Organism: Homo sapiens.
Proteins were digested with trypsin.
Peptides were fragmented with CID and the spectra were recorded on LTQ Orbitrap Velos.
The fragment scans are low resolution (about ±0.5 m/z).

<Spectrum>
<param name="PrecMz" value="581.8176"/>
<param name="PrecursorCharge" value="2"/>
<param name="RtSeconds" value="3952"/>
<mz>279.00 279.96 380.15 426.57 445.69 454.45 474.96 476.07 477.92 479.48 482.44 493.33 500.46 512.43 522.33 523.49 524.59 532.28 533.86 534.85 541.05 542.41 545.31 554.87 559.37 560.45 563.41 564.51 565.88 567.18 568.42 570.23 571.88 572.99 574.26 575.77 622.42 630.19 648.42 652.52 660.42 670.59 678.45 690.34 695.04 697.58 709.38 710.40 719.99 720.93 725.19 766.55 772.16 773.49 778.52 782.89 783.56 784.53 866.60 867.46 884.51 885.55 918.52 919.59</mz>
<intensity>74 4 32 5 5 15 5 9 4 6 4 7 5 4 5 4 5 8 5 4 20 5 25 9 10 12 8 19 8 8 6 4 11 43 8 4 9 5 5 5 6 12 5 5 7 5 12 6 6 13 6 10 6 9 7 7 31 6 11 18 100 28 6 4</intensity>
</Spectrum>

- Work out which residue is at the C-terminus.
  Tyrosine, i.e. Y.

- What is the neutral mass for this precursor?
  The m/z less the proton mass (1.00728), all multiplied by 2, is 1161.621 Da.

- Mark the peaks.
  279.00 → y2
380.15 → y3
493.33 → y4
622.42 → y5
709.38 → y6
454.45 → b4
670.59 → b6
783.56 → b7
884.51 → b8
918.52 → y8-H2O
652.52 → b6-H2O
766.55 → b7-NH3
866.60 → b8-H2O
867.46 → b8-NH3
572.99 → parent-H2O++
710.40 → y6 isotope
784.53 → b7 isotope
885.55 → b8 isotope

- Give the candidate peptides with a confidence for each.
  LINLSELTPY
Reliability: 99%
Runners-up: n/a

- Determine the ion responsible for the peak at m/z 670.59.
  m/z 670.59 represents b6, namely the first 6 residues (LINLSE), charge 1+.